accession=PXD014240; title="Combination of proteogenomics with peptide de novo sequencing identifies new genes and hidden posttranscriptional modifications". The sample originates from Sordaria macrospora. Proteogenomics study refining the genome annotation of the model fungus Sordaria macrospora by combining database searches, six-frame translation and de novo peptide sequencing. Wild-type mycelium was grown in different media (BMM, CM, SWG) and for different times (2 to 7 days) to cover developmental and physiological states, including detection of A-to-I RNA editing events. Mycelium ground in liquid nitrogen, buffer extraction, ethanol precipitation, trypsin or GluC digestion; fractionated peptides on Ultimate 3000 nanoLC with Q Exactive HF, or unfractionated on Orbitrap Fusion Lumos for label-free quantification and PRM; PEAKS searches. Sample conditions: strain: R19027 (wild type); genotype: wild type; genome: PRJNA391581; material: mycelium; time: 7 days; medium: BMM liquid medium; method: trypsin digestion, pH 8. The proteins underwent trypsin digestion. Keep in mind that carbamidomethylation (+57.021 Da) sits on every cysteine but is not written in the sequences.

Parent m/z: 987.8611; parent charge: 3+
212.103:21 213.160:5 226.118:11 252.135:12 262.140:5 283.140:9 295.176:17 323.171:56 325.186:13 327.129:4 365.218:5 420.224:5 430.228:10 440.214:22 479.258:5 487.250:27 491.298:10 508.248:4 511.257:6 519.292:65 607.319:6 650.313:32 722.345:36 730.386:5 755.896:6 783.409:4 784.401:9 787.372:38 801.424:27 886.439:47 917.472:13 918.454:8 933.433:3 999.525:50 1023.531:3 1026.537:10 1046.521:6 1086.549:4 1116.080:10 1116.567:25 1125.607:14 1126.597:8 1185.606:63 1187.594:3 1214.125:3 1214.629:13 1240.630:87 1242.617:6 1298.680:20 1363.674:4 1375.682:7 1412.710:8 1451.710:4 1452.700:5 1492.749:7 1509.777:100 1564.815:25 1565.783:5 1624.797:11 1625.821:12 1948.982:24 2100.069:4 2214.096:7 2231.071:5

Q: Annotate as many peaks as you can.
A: 262.140: y(2) +DK, 430.228: y(4) +PA, 487.250: y(5) +G, 650.313: y(6) +Y, 787.372: y(7) +H, 886.439: y(8) +V, 999.525: y(9) +I, 1185.606: y(10) +W, 1298.680: y(11) +L, 1412.710: y(12) +N, 1509.777: y(13) +P, 1624.797: y(14) +D, 1948.982: y(17) +PQV, 1116.080: y(20)^2 +PNA, 1214.125: y(22)^2 +PV, 213.160: b(2) +LV, 1492.749: y(13)-NH3, 917.472: y(16)-H2O^2, 2214.096: y(20)-NH3, 1240.630: y(23)-H2O^2, 212.103: int(PN), 226.118: int(PQ), 252.135: int(PGP), 283.140: int(PNA), 323.171: int(PGPA), 325.186: int(PQV), 327.129: int(DPN), 365.218: int(PAPV), 420.224: int(PGPAP), 440.214: int(PQVD), 479.258: int(PVPNA), 508.248: int(PNAPQ), 519.292: int(PGPAPV), 607.319: int(PNAPQV)

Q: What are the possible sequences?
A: LVPGPAPVPNAPQVDPNLWIVHYGPADK (almost certain, 99%)

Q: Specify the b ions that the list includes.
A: b2.

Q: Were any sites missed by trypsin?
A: Count: 0.

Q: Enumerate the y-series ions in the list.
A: y2, y4, y5, y6, y7, y8, y9, y10, y11, y12, y13, y14, y17, y20 and y22.